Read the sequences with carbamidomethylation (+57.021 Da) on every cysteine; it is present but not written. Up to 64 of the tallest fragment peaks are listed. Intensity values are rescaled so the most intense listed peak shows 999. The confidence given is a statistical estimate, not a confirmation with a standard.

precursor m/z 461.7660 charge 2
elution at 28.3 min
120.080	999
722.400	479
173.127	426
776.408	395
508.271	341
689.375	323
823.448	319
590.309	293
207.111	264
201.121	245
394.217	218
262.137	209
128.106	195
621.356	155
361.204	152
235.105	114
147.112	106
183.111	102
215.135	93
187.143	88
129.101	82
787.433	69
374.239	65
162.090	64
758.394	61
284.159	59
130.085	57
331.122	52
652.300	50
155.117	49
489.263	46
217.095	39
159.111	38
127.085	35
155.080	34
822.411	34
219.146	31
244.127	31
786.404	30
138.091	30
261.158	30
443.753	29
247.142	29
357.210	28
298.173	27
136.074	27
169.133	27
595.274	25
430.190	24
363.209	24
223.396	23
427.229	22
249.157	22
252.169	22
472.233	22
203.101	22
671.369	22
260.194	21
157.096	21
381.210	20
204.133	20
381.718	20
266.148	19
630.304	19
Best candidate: VTTIFVDK [99%]
Chemical formula: C43H71N9O13 | Calculated mass: 921.5171 Da | Precursor error: +0.3 ppm | Backbone bonds with an ion: 7 of 7 | Measured neutral mass: 921.517 Da | Stretches of unproven order: none
Fragment matches:
m/z 120.080: Imm-F
m/z 129.101: y1-H2O
m/z 130.085: y1-NH3
m/z 147.112: y1
m/z 173.127: a2
m/z 183.111: b2-H2O
m/z 187.143: int. TI-CO
m/z 201.121: b2
m/z 203.101: int. TT
m/z 215.135: int. TI
m/z 219.146: int. FV-CO
m/z 244.127: y2-H2O
m/z 247.142: int. FV
m/z 261.158: int. IF
m/z 262.137: y2
m/z 284.159: b3-H2O
m/z 361.204: y3
m/z 508.271: y4
m/z 621.356: y5
m/z 722.400: y6
m/z 758.394: b7-H2O
m/z 776.408: b7
m/z 823.448: y7

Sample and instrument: The peptides come from proteins digested with trypsin. The instrument in this experiment was Orbitrap Exploris 480; ions were fragmented by HCD.